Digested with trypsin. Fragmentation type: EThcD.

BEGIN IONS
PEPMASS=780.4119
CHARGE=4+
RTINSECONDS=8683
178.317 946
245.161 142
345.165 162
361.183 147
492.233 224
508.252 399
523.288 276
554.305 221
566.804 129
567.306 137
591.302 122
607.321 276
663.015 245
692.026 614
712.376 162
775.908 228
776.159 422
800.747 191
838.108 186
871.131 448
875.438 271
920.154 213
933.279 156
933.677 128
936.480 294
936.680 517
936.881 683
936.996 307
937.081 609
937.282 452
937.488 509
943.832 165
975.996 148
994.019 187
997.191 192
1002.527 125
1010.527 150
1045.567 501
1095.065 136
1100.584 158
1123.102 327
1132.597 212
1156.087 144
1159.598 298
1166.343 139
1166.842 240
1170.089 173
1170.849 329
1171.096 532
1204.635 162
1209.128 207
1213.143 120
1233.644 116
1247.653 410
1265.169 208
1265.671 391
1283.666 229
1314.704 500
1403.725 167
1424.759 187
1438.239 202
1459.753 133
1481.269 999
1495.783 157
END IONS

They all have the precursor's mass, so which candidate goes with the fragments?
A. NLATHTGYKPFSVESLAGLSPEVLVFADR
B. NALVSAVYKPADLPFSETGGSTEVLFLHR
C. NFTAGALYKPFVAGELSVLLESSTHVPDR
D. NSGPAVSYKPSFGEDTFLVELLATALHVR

The peptide is NLATHTGYKPFSVESLAGLSPEVLVFADR (A).

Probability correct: 0.99
Fragment ions:
c2: 245.161
z3: 345.165
y3: 361.183
z4: 492.233
y4: 508.252
y9++: 523.288
c5: 554.305
y10++: 566.804
y10++ isotope: 567.306
z5: 591.302
y5: 607.321
b19+++: 663.015
b20+++: 692.026
c7: 712.376
prec-H2O++++: 775.908
prec-NH3++++: 776.159
b24+++: 838.108
b25+++: 871.131
c8: 875.438
b26+++: 920.154
z18++: 936.996
b27+++: 943.832
b19++: 994.019
c19++: 1002.527
z19++: 1010.527
y9: 1045.567
c10: 1100.584
z21++: 1123.102
y10: 1132.597
z22++: 1204.635
c11: 1247.653
c24++: 1265.169
c24++ isotope: 1265.671
z24++: 1283.666
c25++: 1314.704
z27++: 1438.239
c28++: 1481.269